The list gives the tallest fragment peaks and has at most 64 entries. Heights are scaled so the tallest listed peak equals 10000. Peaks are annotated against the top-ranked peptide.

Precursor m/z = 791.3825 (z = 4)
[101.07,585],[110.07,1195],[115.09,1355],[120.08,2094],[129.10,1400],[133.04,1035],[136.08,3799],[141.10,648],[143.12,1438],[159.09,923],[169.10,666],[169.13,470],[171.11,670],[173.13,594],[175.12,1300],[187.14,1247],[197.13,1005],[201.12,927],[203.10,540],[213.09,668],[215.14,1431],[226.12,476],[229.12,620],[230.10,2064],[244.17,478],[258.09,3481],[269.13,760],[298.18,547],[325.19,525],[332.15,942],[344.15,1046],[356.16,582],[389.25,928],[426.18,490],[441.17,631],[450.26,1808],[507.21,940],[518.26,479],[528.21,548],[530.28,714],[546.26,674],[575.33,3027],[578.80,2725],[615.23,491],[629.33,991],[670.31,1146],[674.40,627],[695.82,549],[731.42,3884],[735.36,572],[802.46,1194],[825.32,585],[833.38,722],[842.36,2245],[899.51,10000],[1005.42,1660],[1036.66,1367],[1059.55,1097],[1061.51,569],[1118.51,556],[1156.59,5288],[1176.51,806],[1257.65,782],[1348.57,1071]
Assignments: 175.12 is y1, 389.25 is y3, 575.33 is y4, 674.40 is y5, 731.42 is y6, 802.46 is y7, 899.51 is y8, 450.26 is y8++, 1059.55 is y9, 530.28 is y9++, 1156.59 is y10, 578.80 is y10++, 1257.65 is y11, 629.33 is y11++, 441.17 is b5, 528.21 is b6, 842.36 is b10, 1005.42 is b11, 1118.51 is b12, 1348.57 is b14, 735.36 is y13-H2O++, 141.10 is internal PA-CO, 143.12 is internal GI-CO, 169.10 is internal PA, 171.11 is internal GI, 187.14 is internal IT-CO, 197.13 is internal IT-H2O, 201.12 is internal LD-CO, 213.09 is internal DP, 215.14 is internal IT, 226.12 is internal PAG, 229.12 is internal LD, 230.10 is internal PC[Carbamidomethyl]-CO, 258.09 is internal PC[Carbamidomethyl], 269.13 is internal PGN, 325.19 is internal PAGV, 332.15 is internal TET, 344.15 is internal LDD, 356.16 is internal PGNS, 426.18 is internal PC[Carbamidomethyl]PA, 507.21 is internal YLDD, 133.04 is immonium C(cam), 136.08 is immonium Y, 159.09 is immonium W
Candidate sequences: {"GDPGNSSGGIYLDDITLTETPC[Carbamidomethyl]PAGVWTIR": 0.99}
Modified residues: carbamidomethylation on C22
Chemical formula: C137H212N36O48S
Calculated mass: 3161.4975 Da
Explained intensity: 80%
Bonds covered: 16 of 29
Protein match: Meprin A subunit alpha (Mep1a, P28825)
Protein's organism: Mus musculus
Order not shown by the fragments: G1-N5, S7-I10, I15-E19, T28-I29

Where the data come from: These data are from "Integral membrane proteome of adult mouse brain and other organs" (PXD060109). Sample: Mus musculus. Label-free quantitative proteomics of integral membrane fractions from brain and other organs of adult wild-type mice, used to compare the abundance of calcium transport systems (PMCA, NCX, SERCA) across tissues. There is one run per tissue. Conditions of this sample: genotype: wild type; material: kidney; extract: integral membrane fraction (carbonate-extracted); time: adult. The protease here was trypsin.